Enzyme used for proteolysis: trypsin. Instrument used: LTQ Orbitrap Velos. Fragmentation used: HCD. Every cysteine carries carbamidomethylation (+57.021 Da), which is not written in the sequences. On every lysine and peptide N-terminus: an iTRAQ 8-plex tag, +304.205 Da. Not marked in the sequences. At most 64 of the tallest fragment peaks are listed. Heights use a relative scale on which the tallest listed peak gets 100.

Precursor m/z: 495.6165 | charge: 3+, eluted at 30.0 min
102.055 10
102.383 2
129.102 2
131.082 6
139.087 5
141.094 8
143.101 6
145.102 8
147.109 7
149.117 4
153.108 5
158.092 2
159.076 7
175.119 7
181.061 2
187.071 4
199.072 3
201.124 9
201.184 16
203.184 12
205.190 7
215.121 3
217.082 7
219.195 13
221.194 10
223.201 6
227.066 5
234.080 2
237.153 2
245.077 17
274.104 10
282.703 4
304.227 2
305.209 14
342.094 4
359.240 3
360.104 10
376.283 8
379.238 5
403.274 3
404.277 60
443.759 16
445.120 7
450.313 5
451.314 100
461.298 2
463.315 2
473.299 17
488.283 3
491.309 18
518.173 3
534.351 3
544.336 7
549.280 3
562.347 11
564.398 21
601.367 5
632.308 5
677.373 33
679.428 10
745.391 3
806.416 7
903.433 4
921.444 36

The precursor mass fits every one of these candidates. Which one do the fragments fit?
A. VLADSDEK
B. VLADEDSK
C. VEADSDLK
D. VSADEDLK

D, i.e. VSADEDLK. Tally of matched b and y ions: 2 for A, 2 for B, 7 for C and 10 for D.

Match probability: 99%
Assigned peaks:
ion	m/z
y1	451.31
y2	564.40
y2²⁺	282.70
y3	679.43
b1	404.28
b2	491.31
b3	562.35
b4	677.37
b5	806.42
b6	921.44
b2-H2O	473.30
b3-H2O	544.34
b6-H2O	903.43
a1	376.28
a2	463.32
a3	534.35
int(SA-CO)	131.08
int(SA)	159.08
int(AD)	187.07
int(DE-CO)	217.08
int(DE-H2O)	227.07
int(DE)	245.08
int(SAD)	274.10
int(DED-H2O)	342.09
int(DED)	360.10
immonium E	102.06
tag ion	305.21